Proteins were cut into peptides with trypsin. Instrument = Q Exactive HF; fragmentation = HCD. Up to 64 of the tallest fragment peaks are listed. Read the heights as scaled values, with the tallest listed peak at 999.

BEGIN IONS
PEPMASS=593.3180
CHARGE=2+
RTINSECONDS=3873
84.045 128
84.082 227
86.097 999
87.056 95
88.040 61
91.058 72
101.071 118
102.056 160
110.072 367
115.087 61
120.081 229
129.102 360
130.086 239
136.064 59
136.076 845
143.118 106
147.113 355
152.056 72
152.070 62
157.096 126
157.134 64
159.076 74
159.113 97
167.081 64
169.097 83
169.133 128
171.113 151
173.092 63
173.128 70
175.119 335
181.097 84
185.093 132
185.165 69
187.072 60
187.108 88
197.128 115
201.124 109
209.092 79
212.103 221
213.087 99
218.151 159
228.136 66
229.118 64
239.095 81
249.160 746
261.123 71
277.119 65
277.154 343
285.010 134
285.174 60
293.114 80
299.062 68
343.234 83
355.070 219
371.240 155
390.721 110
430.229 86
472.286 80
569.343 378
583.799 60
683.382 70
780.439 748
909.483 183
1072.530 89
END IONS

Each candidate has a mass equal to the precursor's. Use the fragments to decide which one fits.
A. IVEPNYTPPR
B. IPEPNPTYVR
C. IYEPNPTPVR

Answer: C
For the b and y ions, the match counts are 2 for A, 2 for B and 11 for C.

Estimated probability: 0.99
Ions assigned: 175.119 is y1+, 371.240 is y3+, 472.286 is y4+, 569.343 is y5+, 285.174 is y5++, 683.382 is y6+, 780.439 is y7+, 390.721 is y7++, 909.483 is y8+, 1072.530 is y9+, 277.154 is b2+, 249.160 is a2+, 169.133 is int PV-CO, 197.128 is int PV, 212.103 is int PN, 293.114 is int YE, 84.045 is imm E-H2O, 86.097 is imm L/I, 87.056 is imm N, 102.056 is imm E, 136.076 is imm Y